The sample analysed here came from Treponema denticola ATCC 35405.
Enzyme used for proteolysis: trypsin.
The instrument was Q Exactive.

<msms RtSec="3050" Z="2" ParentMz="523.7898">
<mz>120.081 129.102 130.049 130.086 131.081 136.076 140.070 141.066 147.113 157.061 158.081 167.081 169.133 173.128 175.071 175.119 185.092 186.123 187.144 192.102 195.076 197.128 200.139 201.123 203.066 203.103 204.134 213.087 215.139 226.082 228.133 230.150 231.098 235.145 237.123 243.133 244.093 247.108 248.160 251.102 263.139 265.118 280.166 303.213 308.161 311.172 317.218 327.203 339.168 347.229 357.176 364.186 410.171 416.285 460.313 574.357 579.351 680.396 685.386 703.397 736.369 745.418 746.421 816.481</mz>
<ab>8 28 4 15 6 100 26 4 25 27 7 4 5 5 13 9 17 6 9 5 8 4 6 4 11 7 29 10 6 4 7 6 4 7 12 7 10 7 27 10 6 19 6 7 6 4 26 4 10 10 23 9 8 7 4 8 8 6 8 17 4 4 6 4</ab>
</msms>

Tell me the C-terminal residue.
K, that is, lysine.

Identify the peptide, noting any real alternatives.
ETIENLVTK
Certainty: 99%

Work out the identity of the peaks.
129.102: y(1)-H2O, 130.086: y(1)-NH3, 147.113: y(1), 203.103: a(2), 213.087: b(2)-H2O, 230.150: y(2)-H2O, 231.098: b(2), 248.160: y(2), 327.203: NLV internal, 339.168: IEN-H2O internal, 347.229: y(3), 357.176: IEN internal, 460.313: y(4), 574.357: y(5), 685.386: y(6)-H2O, 703.397: y(6), 816.481: y(7)

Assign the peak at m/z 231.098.
mz=231.098; ion=b(2); description=the first 2 residues (ET), charge 1+

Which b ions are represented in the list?
b2.